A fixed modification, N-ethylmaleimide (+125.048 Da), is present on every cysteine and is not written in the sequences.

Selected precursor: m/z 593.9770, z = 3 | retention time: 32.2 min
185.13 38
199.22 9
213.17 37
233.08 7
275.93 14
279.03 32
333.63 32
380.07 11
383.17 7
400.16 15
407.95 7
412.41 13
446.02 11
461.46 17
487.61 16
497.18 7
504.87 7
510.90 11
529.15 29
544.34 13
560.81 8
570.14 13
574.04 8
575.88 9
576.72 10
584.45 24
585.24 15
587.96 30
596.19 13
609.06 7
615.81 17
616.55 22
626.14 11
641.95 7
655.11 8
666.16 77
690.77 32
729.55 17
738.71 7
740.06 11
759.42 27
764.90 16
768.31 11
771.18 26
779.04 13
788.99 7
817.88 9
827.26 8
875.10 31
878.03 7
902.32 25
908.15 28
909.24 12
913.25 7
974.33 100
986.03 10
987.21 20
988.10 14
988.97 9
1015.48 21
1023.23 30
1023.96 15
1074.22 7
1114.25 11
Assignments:
| m/z | ion |
|---|---|
| 333.63 | y6^2 |
| 400.16 | y4 |
| 529.15 | y5 |
| 560.81 | y10-H2O^2 |
| 570.14 | y10^2 |
| 587.96 | precursor-H2O^3 |
| 626.14 | b11^2 |
| 666.16 | y6 |
| 690.77 | b12^2 |
| 771.18 | b7 |
| 902.32 | b8 |
| 1015.48 | b9 |
Shortlist:
- RSAVVEEMLVHEGPAR: 99%
Mods: none | Monoisotopic mass: 1778.9098 Da | Precursor error: -0.3 ppm | Share of listed intensity explained: 28% | Backbone bonds with an ion: 7 of 15

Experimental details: Digestion enzyme: trypsin. MS2 spectra: HCD, acquired on Orbitrap Fusion Lumos. Fragment masses are of low resolution, good to about 0.5 m/z.